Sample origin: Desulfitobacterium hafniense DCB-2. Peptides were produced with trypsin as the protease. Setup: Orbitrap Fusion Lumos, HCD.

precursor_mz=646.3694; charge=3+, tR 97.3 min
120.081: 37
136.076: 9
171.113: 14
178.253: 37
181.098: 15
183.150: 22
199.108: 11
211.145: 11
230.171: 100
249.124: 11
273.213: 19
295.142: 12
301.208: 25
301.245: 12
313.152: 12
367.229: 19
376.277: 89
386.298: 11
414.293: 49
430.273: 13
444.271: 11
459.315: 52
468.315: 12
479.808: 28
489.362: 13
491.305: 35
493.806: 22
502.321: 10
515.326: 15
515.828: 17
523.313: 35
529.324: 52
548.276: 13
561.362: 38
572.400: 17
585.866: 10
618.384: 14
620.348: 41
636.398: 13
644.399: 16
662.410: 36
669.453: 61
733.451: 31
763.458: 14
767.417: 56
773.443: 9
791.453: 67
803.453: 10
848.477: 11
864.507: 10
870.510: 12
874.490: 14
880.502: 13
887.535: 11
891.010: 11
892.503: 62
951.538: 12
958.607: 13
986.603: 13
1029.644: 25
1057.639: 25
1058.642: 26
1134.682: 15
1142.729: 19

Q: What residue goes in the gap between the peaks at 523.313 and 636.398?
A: A residue mass of 113.084, that of leucine or isoleucine (L/I), matches the observed gap of 113.085.

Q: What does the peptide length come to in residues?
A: Residues: 13.

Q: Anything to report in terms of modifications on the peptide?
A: Yes. What should be reported: a TMT 6/10/11-plex tag on the N-terminus, oxidation on M12 and a TMT 6/10/11-plex tag on K13.

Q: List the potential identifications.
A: (tmt)-AIFTETPTNPLM(ox)K(tmt)
Probability correct: 0.99
Could also be: none close

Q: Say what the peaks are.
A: 120.081 = immonium F; 230.171 = intact tag; 273.213 = a1+; 295.142 = internal PTN-H2O; 301.208 = b1+; 313.152 = internal PTN; 367.229 = y4++; 376.277 = y1+; 386.298 = a2+; 414.293 = b2+; 459.315 = y2-CH4SO+; 523.313 = y2+; 561.362 = b3+; 572.400 = y3-CH4SO+; 618.384 = y3-H2O+; 636.398 = y3+; 644.399 = b4-H2O+; 662.410 = b4+; 669.453 = y4-CH4SO+; 733.451 = y4+; 763.458 = a5+; 773.443 = b5-H2O+; 791.453 = b5+; 864.507 = a6+; 874.490 = b6-H2O+; 892.503 = b6+